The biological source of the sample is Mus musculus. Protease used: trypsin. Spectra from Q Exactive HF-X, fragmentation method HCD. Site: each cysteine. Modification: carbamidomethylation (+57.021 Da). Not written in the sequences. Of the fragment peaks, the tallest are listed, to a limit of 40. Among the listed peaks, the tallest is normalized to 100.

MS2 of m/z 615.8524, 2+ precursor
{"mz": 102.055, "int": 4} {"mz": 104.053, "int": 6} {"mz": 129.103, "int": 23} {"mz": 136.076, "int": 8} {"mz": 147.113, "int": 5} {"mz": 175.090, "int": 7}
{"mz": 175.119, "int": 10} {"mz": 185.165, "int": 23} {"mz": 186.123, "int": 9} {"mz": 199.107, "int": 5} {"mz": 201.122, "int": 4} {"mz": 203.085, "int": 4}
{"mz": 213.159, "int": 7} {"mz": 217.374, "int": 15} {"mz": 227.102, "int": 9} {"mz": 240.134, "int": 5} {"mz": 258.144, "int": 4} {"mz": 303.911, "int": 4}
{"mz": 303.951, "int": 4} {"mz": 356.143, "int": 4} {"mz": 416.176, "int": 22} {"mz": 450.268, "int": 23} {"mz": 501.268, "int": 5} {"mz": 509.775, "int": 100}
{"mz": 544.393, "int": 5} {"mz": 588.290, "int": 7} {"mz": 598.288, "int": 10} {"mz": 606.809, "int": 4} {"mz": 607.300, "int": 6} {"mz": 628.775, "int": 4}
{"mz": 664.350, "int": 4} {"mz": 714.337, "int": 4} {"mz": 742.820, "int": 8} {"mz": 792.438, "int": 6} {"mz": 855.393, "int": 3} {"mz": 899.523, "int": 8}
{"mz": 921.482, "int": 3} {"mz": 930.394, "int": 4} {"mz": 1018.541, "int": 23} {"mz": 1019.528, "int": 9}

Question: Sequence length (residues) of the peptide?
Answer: Residues: 11.

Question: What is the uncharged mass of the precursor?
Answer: Using (m/z − 1.00728) × 2, the mass is 1229.690 Da.

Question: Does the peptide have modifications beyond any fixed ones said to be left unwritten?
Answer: No, none.

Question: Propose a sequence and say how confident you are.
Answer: LVPEKTSVTEK, confident

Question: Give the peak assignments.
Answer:
- 147.113: y1
- 664.350: y6
- 792.438: y7
- 921.482: y8
- 1018.541: y9
- 509.775: y9^2
- 213.159: b2
- 129.103: y1-H2O
- 258.144: y2-H2O
- 501.268: y9-NH3^2
- 185.165: a2
- 199.107: int(PE-CO)
- 201.122: int(VT)
- 227.102: int(PE)
- 102.055: immonium E